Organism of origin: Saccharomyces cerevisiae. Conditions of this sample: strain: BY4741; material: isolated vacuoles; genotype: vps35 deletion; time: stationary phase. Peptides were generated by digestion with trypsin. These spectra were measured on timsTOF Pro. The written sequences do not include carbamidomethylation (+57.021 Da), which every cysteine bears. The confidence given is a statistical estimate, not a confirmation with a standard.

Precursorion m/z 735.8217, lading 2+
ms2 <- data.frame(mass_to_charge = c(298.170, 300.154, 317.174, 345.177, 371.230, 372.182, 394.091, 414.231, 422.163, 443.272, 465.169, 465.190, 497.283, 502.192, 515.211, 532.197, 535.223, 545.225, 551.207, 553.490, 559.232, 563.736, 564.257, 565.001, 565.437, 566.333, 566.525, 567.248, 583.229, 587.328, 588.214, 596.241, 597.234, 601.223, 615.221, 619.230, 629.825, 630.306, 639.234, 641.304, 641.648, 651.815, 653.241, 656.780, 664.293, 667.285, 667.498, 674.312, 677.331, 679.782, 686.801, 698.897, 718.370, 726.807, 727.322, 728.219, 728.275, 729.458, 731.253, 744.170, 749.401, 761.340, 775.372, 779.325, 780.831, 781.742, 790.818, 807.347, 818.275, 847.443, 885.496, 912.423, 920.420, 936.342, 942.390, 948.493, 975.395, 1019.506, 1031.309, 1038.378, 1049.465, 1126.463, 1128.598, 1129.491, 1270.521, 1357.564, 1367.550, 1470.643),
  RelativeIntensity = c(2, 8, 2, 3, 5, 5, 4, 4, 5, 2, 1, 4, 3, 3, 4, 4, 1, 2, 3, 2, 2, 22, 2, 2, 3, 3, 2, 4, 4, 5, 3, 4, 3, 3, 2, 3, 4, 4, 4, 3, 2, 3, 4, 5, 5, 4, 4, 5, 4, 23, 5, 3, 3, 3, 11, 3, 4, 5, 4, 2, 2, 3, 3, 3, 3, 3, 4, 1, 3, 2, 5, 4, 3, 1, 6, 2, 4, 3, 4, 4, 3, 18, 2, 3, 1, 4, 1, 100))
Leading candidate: LSGSPSYDSDWEK
Certainty: 0.99
Mods: none | Explained intensity: 42% | Bond coverage: 7 of 12 | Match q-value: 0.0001 | From protein: Protein NUD1 (NUD1, P32336) | Location: 466-478 | Organism: Saccharomyces cerevisiae | Neutral mass: 1469.629 Da | Order taken from the database: G3-S4, S9-K13
Peaks accounted for:
| m/z | ion |
|---|---|
| 1470.643 | precursor |
| 563.736 | y9^2 |
| 1126.463 | y9 |
| 727.322 | precursor-NH3^2 |
| 942.390 | y7 |
| 674.312 | b7-H2O |
| 664.293 | y5 |
| 1357.564 | y12 |
| 515.211 | y8^2 |
| 345.177 | b4 |
| 779.325 | y6 |
| 726.807 | precursor-H2O^2 |
| 1270.521 | y11 |
| 807.347 | b8 |